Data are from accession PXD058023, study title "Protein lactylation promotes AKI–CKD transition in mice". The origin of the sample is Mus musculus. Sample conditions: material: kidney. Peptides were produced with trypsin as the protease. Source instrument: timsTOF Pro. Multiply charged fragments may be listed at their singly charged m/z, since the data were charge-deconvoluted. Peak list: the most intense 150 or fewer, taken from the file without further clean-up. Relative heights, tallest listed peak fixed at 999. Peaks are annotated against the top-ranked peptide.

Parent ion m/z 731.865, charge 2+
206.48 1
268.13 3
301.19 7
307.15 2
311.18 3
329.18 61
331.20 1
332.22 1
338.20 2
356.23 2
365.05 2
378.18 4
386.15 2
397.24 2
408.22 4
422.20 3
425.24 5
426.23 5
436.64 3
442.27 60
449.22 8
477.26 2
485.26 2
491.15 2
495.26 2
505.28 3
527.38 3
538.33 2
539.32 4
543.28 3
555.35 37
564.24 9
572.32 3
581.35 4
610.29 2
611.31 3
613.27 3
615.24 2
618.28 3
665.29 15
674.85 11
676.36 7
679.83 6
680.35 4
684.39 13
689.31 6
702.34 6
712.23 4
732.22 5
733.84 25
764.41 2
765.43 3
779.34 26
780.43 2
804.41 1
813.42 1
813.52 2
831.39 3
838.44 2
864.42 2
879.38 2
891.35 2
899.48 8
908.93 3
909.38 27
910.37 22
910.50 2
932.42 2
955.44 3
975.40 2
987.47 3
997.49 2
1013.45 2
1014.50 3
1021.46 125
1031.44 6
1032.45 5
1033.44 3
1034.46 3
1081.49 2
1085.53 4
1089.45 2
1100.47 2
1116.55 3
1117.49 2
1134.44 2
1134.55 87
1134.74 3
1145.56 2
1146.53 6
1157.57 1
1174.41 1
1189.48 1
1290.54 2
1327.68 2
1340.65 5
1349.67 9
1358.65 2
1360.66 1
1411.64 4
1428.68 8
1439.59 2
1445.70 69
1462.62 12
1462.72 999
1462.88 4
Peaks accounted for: 307.15 (y2 +C[Carbamidomethyl]K), 378.18 (y3 +A), 449.22 (y4 +A), 564.24 (y5 +D), 665.29 (y6 +T), 779.34 (y7 +N), 1021.46 (y9 +IE), 1134.55 (y10 +L), 329.18 (b2 +NK[hydroxyisobutyryl]), 442.27 (b3 +L), 555.35 (b4 +I), 684.39 (b5 +E), 899.48 (b7 +NT), 1014.50 (b8 +D), 543.28 (b9 2+ +A), 891.35 (y8-NH3), 1116.55 (y10-H2O), 425.24 (b3-NH3), 538.33 (b4-NH3), 780.43 (b6-H2O), 997.49 (b8-NH3), 301.19 (a2), 1462.72 (p)
ID: NK[hydroxyisobutyryl]LIENTDAAC[Carbamidomethyl]K
Confidence: 0.90
Modified residues: hydroxyisobutyrylation on K2 and carbamidomethylation on C11
Protein match: Glutathione S-transferase kappa 1 (Gstk1, Q9DCM2)
Protein positions: 166-177
Organism: Mus musculus